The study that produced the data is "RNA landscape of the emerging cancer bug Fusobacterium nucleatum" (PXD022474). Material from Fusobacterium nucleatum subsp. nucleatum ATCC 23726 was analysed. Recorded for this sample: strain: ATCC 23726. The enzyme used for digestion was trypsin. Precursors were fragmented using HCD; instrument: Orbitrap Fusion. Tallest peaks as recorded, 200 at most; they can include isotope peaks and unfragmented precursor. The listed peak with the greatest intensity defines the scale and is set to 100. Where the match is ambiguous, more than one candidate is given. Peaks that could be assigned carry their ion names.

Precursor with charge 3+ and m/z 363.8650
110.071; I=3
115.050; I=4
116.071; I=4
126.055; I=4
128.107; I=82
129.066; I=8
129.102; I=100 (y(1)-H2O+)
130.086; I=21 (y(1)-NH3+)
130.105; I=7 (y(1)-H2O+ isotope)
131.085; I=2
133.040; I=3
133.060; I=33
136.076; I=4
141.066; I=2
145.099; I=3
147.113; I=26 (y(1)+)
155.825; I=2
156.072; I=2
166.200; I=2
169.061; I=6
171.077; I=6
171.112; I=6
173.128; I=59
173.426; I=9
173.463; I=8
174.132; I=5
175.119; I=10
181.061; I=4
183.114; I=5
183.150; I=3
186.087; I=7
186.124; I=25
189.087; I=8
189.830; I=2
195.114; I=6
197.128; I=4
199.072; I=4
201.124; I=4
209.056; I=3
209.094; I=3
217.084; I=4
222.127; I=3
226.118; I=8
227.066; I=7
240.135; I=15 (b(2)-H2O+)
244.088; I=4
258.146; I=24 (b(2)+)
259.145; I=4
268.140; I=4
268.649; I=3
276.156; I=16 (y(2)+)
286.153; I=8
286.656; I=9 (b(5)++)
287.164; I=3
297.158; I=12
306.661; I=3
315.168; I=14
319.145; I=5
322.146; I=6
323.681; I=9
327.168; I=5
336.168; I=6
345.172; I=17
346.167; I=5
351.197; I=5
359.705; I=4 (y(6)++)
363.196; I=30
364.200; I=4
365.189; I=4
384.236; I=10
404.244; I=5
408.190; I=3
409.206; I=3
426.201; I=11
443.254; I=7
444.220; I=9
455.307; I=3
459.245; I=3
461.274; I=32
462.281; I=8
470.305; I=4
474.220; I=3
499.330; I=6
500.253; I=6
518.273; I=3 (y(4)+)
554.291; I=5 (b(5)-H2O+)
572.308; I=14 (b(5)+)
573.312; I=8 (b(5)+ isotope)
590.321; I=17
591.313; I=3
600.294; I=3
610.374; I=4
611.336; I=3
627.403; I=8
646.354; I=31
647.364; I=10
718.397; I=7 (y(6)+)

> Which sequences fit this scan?
KENISELEK [fairly confident, 90%]; else KENLSEIEK [doubtful, 5%]

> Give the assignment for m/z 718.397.
The peak at m/z 718.397 is y(6)+: the last 6 residues (ISELEK), charge 1+.

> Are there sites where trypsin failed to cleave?
1; cleavage was missed after K1.

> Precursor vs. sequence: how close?
Theory gives m/z 363.8644; the error is then +1.7 ppm.

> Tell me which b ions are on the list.
b2 and b5.